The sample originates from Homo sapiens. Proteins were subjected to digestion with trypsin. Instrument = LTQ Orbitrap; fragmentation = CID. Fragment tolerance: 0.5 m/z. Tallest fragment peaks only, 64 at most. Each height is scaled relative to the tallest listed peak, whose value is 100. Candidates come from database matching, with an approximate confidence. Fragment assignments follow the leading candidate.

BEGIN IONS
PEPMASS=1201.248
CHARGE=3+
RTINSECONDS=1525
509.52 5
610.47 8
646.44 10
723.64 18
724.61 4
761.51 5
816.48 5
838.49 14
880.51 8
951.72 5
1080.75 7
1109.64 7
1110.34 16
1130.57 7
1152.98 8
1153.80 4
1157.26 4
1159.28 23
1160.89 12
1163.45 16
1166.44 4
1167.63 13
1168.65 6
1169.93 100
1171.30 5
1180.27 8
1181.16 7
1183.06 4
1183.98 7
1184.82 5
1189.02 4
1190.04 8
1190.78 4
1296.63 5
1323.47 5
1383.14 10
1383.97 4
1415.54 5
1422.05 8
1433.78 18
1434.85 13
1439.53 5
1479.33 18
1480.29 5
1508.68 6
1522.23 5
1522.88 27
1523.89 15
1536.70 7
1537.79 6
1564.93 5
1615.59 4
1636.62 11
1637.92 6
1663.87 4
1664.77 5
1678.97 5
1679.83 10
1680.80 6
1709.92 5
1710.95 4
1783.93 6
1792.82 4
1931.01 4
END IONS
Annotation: 646.44 = y5, 761.51 = y6 +D, 1433.78 = y13, 1383.14 = y24(2+), 1439.53 = y25(2+) +L, 1564.93 = y27(2+) +NH, 838.49 = b7, 951.72 = b8 +L, 1709.92 = b14, 1663.87 = b29(2+), 1434.85 = y13 iso1, 1710.95 = b14 iso1
Putative peptide: DVMQNHLLQMLC[+71.0371]LVAMEKPASTNSDDVRDEK (30%); or another sequence or form (70%)